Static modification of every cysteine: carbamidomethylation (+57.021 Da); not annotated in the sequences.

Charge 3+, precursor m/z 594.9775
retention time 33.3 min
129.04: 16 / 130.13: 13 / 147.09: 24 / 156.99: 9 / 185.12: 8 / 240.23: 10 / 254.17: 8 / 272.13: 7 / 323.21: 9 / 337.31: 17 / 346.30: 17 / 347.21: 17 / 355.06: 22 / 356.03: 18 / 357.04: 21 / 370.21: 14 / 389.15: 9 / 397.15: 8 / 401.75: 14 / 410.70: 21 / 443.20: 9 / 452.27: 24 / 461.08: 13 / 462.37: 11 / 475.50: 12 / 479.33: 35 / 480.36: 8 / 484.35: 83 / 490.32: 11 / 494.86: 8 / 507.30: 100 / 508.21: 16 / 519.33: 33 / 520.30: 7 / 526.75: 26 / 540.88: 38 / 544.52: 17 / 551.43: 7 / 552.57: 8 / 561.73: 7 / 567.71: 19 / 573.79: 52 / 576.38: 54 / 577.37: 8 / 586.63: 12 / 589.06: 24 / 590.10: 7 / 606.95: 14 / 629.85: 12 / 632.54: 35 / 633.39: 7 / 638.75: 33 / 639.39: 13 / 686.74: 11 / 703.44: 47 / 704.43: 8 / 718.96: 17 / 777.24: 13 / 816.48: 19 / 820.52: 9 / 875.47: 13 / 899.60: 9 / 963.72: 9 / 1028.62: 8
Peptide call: RVNHPSEM[Oxidation]IAIGDTVK
How sure: very strong
Chemical formula: C75H127N23O25S | Mass error: +0.7 ppm | Intensity explained: 55% | Bonds covered: 11 of 15 | Neutral mass: 1781.911 Da | Residues whose order the peaks leave open: R1-N3, P5-S6, T14-V15
Interpreted peaks: 147.09 -> y1; 254.17 -> b4++; 346.30 -> b6++; 347.21 -> y3; 370.21 -> b3; 410.70 -> b7++; 462.37 -> y4; 484.35 -> b8++; 490.32 -> b4-NH3; 507.30 -> b4; 508.21 -> b4 13C; 519.33 -> y5; 520.30 -> y5 13C; 540.88 -> b9++; 576.38 -> b10++; 589.06 -> p-H2O+++; 629.85 -> y12-H2O++; 632.54 -> y6 or b11++; 638.75 -> y12++; 703.44 -> y7; 704.43 -> y7 13C; 718.96 -> b13++; 816.48 -> y8; 820.52 -> b7

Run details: Organisms in this study: Rhizobium sp. Leaf68 and Sphingomonas sp. Leaf257. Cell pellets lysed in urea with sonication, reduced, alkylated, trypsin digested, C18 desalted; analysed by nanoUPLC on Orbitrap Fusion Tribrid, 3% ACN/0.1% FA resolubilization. Protease used: trypsin. The peptide ions were fragmented by HCD; the mass spectrometer was Orbitrap Fusion. Fragments were measured at unit resolution, so match them within 0.5 m/z.